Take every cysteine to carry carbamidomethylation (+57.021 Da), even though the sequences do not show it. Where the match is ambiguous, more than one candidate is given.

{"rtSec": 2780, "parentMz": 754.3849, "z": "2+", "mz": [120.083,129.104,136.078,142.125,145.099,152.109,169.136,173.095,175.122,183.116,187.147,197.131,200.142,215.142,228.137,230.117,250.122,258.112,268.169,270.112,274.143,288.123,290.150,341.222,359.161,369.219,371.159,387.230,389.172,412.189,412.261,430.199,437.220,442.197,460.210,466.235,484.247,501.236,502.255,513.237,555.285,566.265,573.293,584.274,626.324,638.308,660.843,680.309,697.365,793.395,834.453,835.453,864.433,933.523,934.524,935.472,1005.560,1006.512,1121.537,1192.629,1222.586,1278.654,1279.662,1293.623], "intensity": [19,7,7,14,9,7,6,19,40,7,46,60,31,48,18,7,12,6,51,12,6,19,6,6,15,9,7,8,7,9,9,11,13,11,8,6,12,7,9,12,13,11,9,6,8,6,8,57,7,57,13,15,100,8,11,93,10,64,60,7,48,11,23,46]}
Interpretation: LTATDAAAINEFDR, near certain, 99%
Calculated monoisotopic mass: 1506.7314 Da; Precursor mass error: +15.8 ppm; Backbone bonds with an ion: 12 of 13; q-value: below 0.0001; Precursor neutral mass: 1506.755 Da
Labelled peaks:
  175.122 y1
  290.150 y2
  437.220 y3
  566.265 y4
  680.309 y5
  793.395 y6
  864.433 y7
  935.472 y8
  1006.512 y9
  1121.537 y10
  1222.586 y11
  1293.623 y12
  215.142 b2
  387.230 b4
  502.255 b5
  573.293 b6
  638.308 y12-H2O++
  197.131 b2-H2O
  268.169 b3-H2O
  369.219 b4-H2O
  484.247 b5-H2O
  555.285 b6-H2O
  626.324 b7-H2O
  697.365 b8-H2O
  187.147 a2
  145.099 int(TA-CO)
  173.095 int(TA)
  200.142 int(IN-CO)
  228.137 int(IN)
  258.112 int(DAA)
  270.112 int(ATD-H2O)
  274.143 int(TAT)
  288.123 int(ATD)
  359.161 int(ATDA)
  389.172 int(TATD)
  120.083 imm F

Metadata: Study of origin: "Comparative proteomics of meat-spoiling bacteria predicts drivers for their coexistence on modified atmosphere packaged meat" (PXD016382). Experimental condition: material: bacterial cells; medium: meat simulation medium; time: exponential growth phase. The proteins had been digested by trypsin. Run on Q Exactive HF-X, fragmented with HCD.